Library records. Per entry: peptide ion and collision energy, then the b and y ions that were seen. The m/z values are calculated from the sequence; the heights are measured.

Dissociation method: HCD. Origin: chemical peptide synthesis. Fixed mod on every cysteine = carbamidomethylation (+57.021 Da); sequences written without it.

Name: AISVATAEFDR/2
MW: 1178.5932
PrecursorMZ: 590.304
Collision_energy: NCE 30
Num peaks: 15
175.12 19 y1
185.13 40 b2
272.16 25 b3
290.15 2 y2
369.67 1 y6 2+
371.23 5 b4
405.19 2 y7 2+
437.21 10 y3
442.27 3 b5
566.26 16 y4
637.29 27 y5
738.34 60 y6
809.38 100 y7
908.45 22 y8
995.48 93 y9

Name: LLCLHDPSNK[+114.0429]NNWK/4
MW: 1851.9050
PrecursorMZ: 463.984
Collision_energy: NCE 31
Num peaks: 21
147.11 66 y1
227.18 36 b2
333.19 46 y2
376.69 6 b6 2+
387.21 16 b3
402.21 14 y5 2+
447.24 40 y3
542.92 14 y12 3+
551.28 100 y8 2+
561.28 84 y4
569.61 5 b13 3+
580.61 10 y13 3+
677.32 28 y10 2+
733.86 13 y11 2+
752.38 18 b6
803.42 21 y5
813.88 31 y12 2+
917.46 15 y6
1004.49 12 y7
1101.54 20 y8
1216.57 6 y9

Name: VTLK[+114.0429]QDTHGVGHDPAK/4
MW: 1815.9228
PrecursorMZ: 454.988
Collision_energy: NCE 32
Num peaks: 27
147.11 23 y1
158.10 2 y3 2+
201.12 20 b2
218.15 13 y2
306.49 4 y9 3+
312.66 2 y6 2+
315.20 100 y3
340.17 11 y10 3+
390.70 7 y8 2+
430.23 12 y4
459.23 8 y9 2+
501.91 10 y13 3+
509.76 12 y10 2+
539.61 11 y14 3+
557.61 2 b15 3+
567.27 14 y11 2+
573.29 2 y15 3+
624.31 18 y6
631.30 16 y12 2+
723.38 6 y7
751.87 4 b13 2+
752.37 27 y13 2+
780.40 25 y8
808.91 2 y14 2+
917.46 3 y9
1018.51 3 y10
1133.53 4 y11

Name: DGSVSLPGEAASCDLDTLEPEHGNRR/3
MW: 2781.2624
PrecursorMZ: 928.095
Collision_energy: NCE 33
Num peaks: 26
173.06 5 b2
175.12 15 y1
260.09 19 b3
320.18 1 y5 2+
359.16 3 b4
433.22 7 y7 2+
446.19 5 b5
502.28 1 y4
554.29 1 y9 2+
604.81 17 y10 2+
639.34 11 y5
718.87 17 y12 2+
776.38 2 y13 2+
856.39 2 y14 2+
865.44 17 y7
899.91 6 y15 2+
935.43 6 y16 2+
970.95 15 y17 2+
994.48 1 y8
1035.47 5 y18 2+
1063.98 12 y19 2+
1112.51 100 y20 2+
1169.05 7 y21 2+
1208.61 16 y10
1212.56 20 y22 2+
1436.72 3 y12

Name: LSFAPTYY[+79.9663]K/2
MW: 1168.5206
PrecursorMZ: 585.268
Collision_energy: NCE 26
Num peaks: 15
147.11 1 y1
201.12 13 b2
348.19 16 b3
376.16 29 y5 2+
390.14 5 y2
411.68 3 y6 2+
419.23 11 b4
485.21 5 y7 2+
528.73 1 y8 2+
553.21 5 y3
654.25 5 y4
751.31 100 y5
822.34 26 y6
969.41 20 y7
1056.44 13 y8